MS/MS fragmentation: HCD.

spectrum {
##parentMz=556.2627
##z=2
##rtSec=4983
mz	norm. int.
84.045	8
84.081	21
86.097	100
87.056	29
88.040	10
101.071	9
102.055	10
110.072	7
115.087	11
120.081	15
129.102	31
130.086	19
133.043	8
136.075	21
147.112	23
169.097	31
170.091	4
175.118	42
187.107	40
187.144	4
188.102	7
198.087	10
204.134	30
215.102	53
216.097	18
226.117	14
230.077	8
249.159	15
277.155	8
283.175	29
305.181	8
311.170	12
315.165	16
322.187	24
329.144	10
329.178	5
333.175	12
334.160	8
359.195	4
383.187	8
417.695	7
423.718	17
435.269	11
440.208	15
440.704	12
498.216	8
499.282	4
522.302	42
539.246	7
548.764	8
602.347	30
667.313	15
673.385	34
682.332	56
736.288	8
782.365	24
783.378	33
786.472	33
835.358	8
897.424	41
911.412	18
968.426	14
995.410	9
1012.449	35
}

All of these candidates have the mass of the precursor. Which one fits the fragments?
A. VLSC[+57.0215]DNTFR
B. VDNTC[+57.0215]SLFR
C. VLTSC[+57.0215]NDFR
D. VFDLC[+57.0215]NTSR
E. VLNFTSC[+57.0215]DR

B: VDNTC[+57.0215]SLFR.

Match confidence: confident
Explained peaks: 86.10 [immonium L/I], 87.06 [immonium N], 88.04 [immonium D], 120.08 [immonium F], 133.04 [immonium C(cam)], 175.12 [y1], 187.11 [a2], 188.10 [internal-NT-28], 198.09 [internal-NT-18], 215.10 [b2], 216.10 [internal-NT], 230.08 [internal-DN], 322.19 [y2], 329.14 [b3], 383.19 [y6-18^2], 435.27 [y3], 440.21 [y7-18^2], 440.70 [y7-17^2], 498.22 [y8-17^2], 522.30 [y4], 682.33 [y5], 783.38 [y6], 897.42 [y7], 1012.45 [y8]